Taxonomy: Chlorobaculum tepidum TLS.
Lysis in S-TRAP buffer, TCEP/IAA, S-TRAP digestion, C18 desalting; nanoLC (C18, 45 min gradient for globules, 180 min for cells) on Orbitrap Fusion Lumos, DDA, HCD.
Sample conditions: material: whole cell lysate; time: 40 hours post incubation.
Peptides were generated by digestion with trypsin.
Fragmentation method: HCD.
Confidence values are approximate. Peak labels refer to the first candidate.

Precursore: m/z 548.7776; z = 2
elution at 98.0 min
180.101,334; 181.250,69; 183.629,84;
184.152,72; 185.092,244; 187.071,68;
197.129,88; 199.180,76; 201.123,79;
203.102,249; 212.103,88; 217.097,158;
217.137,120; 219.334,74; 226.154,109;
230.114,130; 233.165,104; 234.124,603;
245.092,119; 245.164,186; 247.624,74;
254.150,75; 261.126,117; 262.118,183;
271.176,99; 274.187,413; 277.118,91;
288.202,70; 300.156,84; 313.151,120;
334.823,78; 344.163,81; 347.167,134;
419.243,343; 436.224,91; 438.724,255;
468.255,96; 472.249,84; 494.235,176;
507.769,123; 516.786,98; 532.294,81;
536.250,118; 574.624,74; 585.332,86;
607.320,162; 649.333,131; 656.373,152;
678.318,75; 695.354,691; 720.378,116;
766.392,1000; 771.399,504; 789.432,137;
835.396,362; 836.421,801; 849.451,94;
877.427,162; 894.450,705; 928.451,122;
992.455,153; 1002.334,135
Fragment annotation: 288.202 -> y(2); 419.243 -> y(3); 695.354 -> y(5); 766.392 -> y(6); 894.450 -> y(7); 203.102 -> b(2); 271.176 -> y(2)-NH3; 877.427 -> y(7)-NH3; 438.724 -> y(7)-H2O 2+; 185.092 -> b(2)-H2O; 313.151 -> b(3)-H2O
Plausible peptides:
1. TTQAFEMLR	confident, 99%
Monoisotopic mass: 1095.5383 Da
Cleavages seen: 5 of 8
Protein: Pentapeptide repeat family protein (CT1045, Q8KDK2)
Protein positions: 21-29
Order taken from the database: F5-E6, L8-R9